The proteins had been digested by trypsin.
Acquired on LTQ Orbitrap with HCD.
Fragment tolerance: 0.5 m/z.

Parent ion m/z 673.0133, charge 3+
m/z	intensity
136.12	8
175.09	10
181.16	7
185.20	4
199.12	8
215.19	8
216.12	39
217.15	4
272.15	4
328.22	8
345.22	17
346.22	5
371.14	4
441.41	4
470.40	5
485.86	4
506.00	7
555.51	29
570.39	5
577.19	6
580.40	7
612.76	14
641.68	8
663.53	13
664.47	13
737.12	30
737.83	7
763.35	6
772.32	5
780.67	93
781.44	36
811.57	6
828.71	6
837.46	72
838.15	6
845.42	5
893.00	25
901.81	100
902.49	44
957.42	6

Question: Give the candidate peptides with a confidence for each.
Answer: SQELSFTDVHFRPGQIR (0.99)

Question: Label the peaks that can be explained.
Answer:
- 901.81: y15++
- 780.67: y13++
- 216.12: b2
- 737.12: y12++
- 555.51: y9++
- 345.22: b3
- 612.76: y10++
- 664.47: a6
- 663.53: y11++
- 175.09: y1
- 199.12: b2-NH3
- 328.22: b3-NH3
- 506.00: y8++
- 570.39: y5

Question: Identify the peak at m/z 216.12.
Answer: The signal at m/z 216.12 corresponds to b2, namely the first 2 residues (SQ), charge 1+.

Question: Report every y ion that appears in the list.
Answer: y1, y5, y8, y9, y10, y11, y12, y13 and y15.